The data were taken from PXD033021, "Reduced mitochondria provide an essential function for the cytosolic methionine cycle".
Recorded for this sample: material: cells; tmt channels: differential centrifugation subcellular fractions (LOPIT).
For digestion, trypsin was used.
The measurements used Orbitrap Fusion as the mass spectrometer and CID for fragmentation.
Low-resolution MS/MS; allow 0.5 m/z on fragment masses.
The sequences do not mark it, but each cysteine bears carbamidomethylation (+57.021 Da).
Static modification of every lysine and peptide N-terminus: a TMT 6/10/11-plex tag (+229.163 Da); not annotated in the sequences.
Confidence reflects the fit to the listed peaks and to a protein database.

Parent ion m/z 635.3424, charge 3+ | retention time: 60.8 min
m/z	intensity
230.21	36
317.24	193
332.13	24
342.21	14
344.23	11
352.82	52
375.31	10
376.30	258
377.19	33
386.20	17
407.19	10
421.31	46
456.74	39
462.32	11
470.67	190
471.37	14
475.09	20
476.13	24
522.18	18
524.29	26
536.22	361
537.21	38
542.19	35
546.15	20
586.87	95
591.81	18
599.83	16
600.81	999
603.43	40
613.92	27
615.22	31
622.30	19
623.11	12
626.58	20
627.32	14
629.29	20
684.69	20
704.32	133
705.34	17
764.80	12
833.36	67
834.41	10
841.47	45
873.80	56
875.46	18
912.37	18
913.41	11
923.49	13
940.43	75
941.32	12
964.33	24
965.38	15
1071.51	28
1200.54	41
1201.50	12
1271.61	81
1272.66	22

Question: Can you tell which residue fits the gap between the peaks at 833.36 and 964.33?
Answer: Spacing 130.97 -> methionine (M), residue mass 131.04.

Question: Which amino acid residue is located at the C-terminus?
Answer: K = lysine.

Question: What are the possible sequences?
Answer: RPAESAVMEAPCK
Est. probability: 99%

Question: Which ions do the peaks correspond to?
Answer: b9++ at 600.81, y2 at 536.22, y1 at 376.30, y3++ at 317.24, b7++ at 470.67, y4 at 704.32, b10 at 1271.61, b7 at 940.43, y5 at 833.36, y4++ at 352.82, b6++ at 421.31, b6 at 841.47, b9 at 1200.54, y1 iso1 at 377.19, y3-H2O at 615.22, b8 at 1071.51, y6 at 964.33, b10 iso1 at 1272.66, precursor-H2O+++ at 629.29, y4 iso1 at 705.34, y6 iso1 at 965.38, b9 iso1 at 1201.50, b7 iso1 at 941.32, y5 iso1 at 834.41

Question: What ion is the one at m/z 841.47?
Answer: The ion b6 accounts for m/z 841.47: the first 6 residues (RPAESA), charge 1+.

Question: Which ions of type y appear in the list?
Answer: y1, y2, y3, y4, y5 and y6.

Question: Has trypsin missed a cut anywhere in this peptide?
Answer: No missed cleavages.